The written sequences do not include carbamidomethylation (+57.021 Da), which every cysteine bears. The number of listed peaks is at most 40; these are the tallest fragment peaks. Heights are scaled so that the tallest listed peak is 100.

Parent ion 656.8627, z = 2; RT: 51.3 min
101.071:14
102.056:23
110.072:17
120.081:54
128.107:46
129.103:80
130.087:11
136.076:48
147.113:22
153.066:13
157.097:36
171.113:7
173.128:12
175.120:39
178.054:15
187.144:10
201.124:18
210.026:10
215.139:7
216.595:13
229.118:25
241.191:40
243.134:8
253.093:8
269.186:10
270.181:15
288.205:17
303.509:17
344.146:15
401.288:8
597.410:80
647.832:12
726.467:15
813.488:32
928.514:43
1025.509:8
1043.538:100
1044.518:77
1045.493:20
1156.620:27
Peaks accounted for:
| m/z | ion |
|---|---|
| 175.120 | y1 |
| 288.205 | y2 |
| 401.288 | y3 |
| 597.410 | y5 |
| 813.488 | y7 |
| 928.514 | y8 |
| 1043.538 | y9 |
| 1156.620 | y10 |
| 157.097 | b2 |
| 270.181 | b3 |
| 1025.509 | b10 |
| 129.103 | a2 |
| 201.124 | internal ID-CO |
| 229.118 | internal ID |
| 344.146 | internal IDD |
| 102.056 | Imm-E |
What it could be: {"GVIDDSEPVLLR": "99%"}
Modified residues: none
Calculated mass: 1311.7034 Da
Mass error: +5.6 ppm
Share of listed intensity explained: 53%
Bonds covered: 8 of 11
From protein: Riboflavin biosynthesis protein RibBA (ribBA, A0ABT6TF39)
Position in protein: 243-254
Observed mass: 1311.711 Da

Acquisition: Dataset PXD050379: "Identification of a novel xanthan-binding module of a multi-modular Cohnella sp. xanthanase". The biological source of the sample is Cohnella sp. The sample: strain: 56 VKM B-36720; genome: JAZDQE000000000; material: culture supernatant (secretome); extract: in-gel tryptic digest. Digestion protease: trypsin. Fragment spectra were generated by HCD and measured on Q Exactive HF.